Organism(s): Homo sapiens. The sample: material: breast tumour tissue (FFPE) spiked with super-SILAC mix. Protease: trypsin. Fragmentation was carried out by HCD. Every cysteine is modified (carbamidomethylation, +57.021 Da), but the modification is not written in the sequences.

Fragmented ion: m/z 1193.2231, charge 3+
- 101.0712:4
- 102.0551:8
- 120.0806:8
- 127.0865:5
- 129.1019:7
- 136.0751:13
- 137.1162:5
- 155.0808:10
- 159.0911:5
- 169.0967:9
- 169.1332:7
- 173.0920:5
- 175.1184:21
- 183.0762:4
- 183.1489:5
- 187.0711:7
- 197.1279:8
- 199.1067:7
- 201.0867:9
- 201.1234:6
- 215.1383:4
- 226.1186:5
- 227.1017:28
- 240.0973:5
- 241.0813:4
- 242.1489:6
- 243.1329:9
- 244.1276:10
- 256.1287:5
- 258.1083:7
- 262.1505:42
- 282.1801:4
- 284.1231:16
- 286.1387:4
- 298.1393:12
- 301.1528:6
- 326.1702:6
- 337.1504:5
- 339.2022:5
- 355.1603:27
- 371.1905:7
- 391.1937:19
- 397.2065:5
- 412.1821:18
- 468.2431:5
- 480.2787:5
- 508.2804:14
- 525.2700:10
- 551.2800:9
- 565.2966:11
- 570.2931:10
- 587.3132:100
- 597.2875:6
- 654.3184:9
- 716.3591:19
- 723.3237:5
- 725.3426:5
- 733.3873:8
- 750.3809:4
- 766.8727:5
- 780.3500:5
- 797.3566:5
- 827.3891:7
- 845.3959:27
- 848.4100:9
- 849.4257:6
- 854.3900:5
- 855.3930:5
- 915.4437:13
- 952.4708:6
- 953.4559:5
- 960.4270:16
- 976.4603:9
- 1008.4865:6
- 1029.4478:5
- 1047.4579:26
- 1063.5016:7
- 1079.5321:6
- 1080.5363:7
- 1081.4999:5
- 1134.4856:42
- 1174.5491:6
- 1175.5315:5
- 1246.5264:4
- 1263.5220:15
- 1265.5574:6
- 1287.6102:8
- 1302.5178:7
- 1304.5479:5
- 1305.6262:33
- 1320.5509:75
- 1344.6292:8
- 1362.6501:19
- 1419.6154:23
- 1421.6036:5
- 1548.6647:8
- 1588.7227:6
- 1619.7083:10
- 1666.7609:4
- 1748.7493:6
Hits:
* APEPLGPADQSELGPEQLEAEVGESSDEEPVESR (0.99)
Bond coverage: 25 of 33 | Protein match: Caveolae-associated protein 3 (CAVIN3, Q969G5) | Protein's organism: Homo sapiens | Precursor neutral mass: 3576.647 Da
Identified fragments: y5 at 587.3132 | y12 at 1320.5509 | y10 at 1134.4856 | y2 at 262.1505 | b13 at 1305.6262 | int(PE) at 227.1017 | int(PEQ) at 355.1603 | y7 at 845.3959 | y9 at 1047.4579 | y13 at 1419.6154 | y1 at 175.1184 | b14 at 1362.6501 | y6 at 716.3591 | y3 at 391.1937 | int(PADQ) at 412.1821 | int(PAD) at 284.1231 | y8 at 960.4270 | y11 at 1263.5220 | b5 at 508.2804 | b3 at 298.1393 | b6 at 565.2966 | int(GP) at 155.0808 | y5-NH3 at 570.2931 | y15 at 1619.7083 | int(EA) at 201.0867 | b10 at 976.4603 | int(PLGPAD) at 551.2800 | b2 at 169.0967 | int(EL) at 243.1329 | b9 at 848.4100 | int(PV) at 197.1279 | b8 at 733.3873 | Imm-E at 102.0551 | b14-H2O at 1344.6292 | b13-H2O at 1287.6102 | y14 at 1548.6647 | int(AD) at 187.0711 | y7-H2O at 827.3891 | b11 at 1063.5016 | int(PE-CO) at 199.1067 | int(EQ) at 258.1083 | int(PV-CO) at 169.1332 | int(EQL) at 371.1905 | int(PEQLE) at 597.2875 | b12-H2O at 1174.5491 | int(EPV) at 326.1702 | int(QL) at 242.1489 | y16 at 1748.7493 | int(GPA) at 226.1186 | int(EQ-H2O) at 240.0973 | int(PEQ-H2O) at 337.1504 | b12-NH3 at 1175.5315 | int(PEQL) at 468.2431 | int(LGPA) at 339.2022 | int(EPLG) at 397.2065 | y9-H2O at 1029.4478 | int(GP-CO) at 127.0865 | int(EA-CO) at 173.0920 | a5 at 480.2787 | int(EVG) at 286.1387 | int(EA-H2O) at 183.0762 | int(EL-CO) at 215.1383 | Imm-Q at 101.0712